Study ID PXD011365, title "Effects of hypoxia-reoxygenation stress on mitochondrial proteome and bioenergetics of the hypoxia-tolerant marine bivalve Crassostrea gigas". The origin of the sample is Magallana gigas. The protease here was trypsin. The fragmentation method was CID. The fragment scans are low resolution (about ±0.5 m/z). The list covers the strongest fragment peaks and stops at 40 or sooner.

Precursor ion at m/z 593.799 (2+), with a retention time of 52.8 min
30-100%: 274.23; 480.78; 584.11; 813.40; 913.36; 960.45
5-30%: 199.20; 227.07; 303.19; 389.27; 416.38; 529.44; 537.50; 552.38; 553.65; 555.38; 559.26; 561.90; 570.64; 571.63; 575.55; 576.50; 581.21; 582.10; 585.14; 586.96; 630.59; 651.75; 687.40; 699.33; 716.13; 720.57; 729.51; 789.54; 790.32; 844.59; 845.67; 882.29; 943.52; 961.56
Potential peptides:
1. LIFNM[Oxidation]YDVR (prob. 99%)
Matched intensity: 50%
Cleavages seen: 7 of 8
Precursor neutral mass: 1185.583 Da
Matched peaks:
960.45	y7
480.78	y7(2+)
274.23	y2
913.36	b7
813.40	y6
552.38	y4
699.33	y5
227.07	b2
961.56	y7 M+1
389.27	y3
199.20	a2
537.50	y8(2+)
943.52	y7-NH3